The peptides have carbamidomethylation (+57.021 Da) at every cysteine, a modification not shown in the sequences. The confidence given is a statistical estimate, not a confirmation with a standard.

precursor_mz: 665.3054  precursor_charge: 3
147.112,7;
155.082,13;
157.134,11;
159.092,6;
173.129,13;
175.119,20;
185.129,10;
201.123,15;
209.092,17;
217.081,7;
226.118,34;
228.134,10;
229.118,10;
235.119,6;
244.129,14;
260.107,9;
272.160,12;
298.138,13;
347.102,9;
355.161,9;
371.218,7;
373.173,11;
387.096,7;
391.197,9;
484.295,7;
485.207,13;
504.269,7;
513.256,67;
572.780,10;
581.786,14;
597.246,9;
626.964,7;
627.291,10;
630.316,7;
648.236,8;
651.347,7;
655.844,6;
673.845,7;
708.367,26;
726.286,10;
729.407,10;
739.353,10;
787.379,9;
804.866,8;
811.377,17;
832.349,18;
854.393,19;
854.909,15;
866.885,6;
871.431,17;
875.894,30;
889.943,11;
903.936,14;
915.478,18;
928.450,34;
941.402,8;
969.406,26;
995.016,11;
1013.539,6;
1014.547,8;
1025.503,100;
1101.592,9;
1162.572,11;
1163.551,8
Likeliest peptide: DKECDAIHPGYGFLSER [0.99]
Modifications: only the fixed ones
Formula: C86H128N24O29S
Precursor mass error: -2.8 ppm
Intensity explained: 65%
Organism: Nematostella vectensis
Precursor neutral mass: 1992.894 Da
Ion assignments: internal PG (155.082), internal AI-CO (157.134), internal LS-CO (173.129), y1 (175.119), internal AI (185.129), internal LS (201.123), internal SE (217.081), b2-H2O (226.118), internal HP (235.119), b2 (244.129), internal CDA (347.102), b3-H2O (355.161), b3 (373.173), y3 (391.197), b8(2+) (485.207), y9(2+) (513.256), y10-H2O(2+) (572.780), y10(2+) (581.786), y16(3+) (626.964), b5 (648.236), y5 (651.347), y12(2+) (673.845), y6 (708.367), y14(2+) (811.377), b7 (832.349), y15-H2O(2+) (866.885), y7 (871.431), y15(2+) (875.894), y8 (928.450), b8 (969.406), y9 (1025.503), y10 (1162.572)

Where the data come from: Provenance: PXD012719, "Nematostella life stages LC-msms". Sampled organism(s): Nematostella vectensis. The proteins were cleaved with trypsin. The measurements used Q Exactive as the mass spectrometer and HCD for fragmentation.